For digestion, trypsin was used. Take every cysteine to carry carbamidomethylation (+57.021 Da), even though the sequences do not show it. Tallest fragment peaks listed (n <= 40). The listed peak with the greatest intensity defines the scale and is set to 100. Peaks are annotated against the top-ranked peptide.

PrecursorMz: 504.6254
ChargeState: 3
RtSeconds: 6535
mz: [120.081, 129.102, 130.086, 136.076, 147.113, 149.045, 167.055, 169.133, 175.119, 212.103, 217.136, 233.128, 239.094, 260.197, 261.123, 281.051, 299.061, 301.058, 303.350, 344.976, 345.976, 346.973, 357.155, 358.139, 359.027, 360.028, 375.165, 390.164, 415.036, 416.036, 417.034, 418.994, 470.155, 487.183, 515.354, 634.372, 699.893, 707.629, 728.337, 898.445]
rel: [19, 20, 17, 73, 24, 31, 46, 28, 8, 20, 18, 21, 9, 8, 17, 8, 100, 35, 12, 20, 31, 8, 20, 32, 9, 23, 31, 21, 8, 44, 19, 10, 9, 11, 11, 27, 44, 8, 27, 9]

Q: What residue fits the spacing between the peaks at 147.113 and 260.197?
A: gap=113.084; residue=leucine or isoleucine (L/I); residue mass=113.084

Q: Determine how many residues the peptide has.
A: Its length is 14 residues.

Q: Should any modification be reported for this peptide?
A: No, there is none to report.

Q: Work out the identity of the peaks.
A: 147.113 y1 +K, 260.197 y2 +I, 515.354 y5 +VGV, 634.372 y12(2+), 699.893 y13(2+) +M, 728.337 b6, 898.445 b8 +VA, 129.102 y1-H2O, 130.086 y1-NH3, 217.136 a2

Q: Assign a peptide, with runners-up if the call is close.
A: LMDRPDVAVVGVIK
Conf.: secure

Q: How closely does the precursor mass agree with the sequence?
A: m/z (calc) = 504.6253; error = +0.2 ppm.

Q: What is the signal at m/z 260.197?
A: The peak at m/z 260.197 comes from y2, that is, the last 2 residues (IK), charge 1+.

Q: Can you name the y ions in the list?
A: y1, y2, y5, y12 and y13.

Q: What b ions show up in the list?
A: b6 and b8.